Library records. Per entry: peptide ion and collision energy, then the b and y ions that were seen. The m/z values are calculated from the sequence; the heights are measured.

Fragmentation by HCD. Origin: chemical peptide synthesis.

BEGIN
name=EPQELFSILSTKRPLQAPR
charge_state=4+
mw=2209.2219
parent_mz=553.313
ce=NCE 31
# m/z (Th), int, Ion
175.119, 0.06, y1
227.103, 0.03, b2
355.161, 0.02, b3
356.221, 0.01, y9^3+
385.232, 0.05, y10^3+
419.256, 0.03, y7^2+
422.926, 0.15, y11^3+
460.621, 0.09, y12^3+
483.304, 0.08, y8^2+
489.632, 0.39, y13^3+
533.828, 0.18, y9^2+
538.654, 0.75, y14^3+
576.349, 0.31, y15^3+
577.344, 0.97, y10^2+
597.288, 0.02, b5
619.363, 0.15, y16^3+
633.886, 1.00, y11^2+
662.049, 0.04, y17^3+
681.404, 0.07, y6
690.428, 0.29, y12^2+
733.944, 0.74, y13^2+
744.356, 0.01, b6
807.478, 0.32, y14^2+
831.388, 0.01, b7
864.020, 0.07, y15^2+
928.541, 0.02, y16^2+
END

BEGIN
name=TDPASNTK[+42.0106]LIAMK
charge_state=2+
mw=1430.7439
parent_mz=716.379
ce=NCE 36
# m/z (Th), int, Ion
147.113, 0.59, y1
217.082, 0.38, b2
278.153, 0.56, y2
314.135, 0.08, b3
349.190, 0.80, y3
385.172, 0.06, b4
462.274, 0.45, y4
472.204, 0.09, b5
575.359, 0.46, y5
608.342, 0.45, y11^2+
745.464, 0.38, y6
846.512, 0.25, y7
960.555, 0.28, y8
1047.587, 1.00, y9
1118.624, 0.58, y10
1215.677, 0.21, y11
END

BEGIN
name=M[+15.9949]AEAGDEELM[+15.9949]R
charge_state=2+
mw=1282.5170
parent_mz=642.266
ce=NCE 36
# m/z (Th), int, Ion
175.119, 0.21, y1
219.080, 1.00, b2
322.154, 0.08, y2
348.122, 0.69, b3
419.159, 0.04, b4
435.238, 0.12, y3
564.281, 0.11, y4
568.748, 0.01, y10^2+
693.324, 0.22, y5
808.351, 0.11, y6
865.372, 0.42, y7
936.409, 0.49, y8
1065.452, 0.21, y9
1136.489, 0.07, y10
END

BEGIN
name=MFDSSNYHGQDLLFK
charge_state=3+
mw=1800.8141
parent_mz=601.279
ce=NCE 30
# m/z (Th), int, Ion
147.113, 0.21, y1
279.116, 0.21, b2
294.181, 0.41, y2
394.143, 0.07, b3
407.265, 0.10, y3
479.261, 0.09, y8^2+
520.349, 0.14, y4
560.793, 0.02, y9^2+
617.814, 0.05, y10^2+
635.376, 0.04, y5
661.330, 0.13, y11^2+
704.846, 0.44, y12^2+
762.360, 1.00, y13^2+
820.456, 0.36, y7
835.894, 0.78, y14^2+
957.515, 0.27, y8
1120.579, 0.07, y9
1234.621, 0.02, y10
END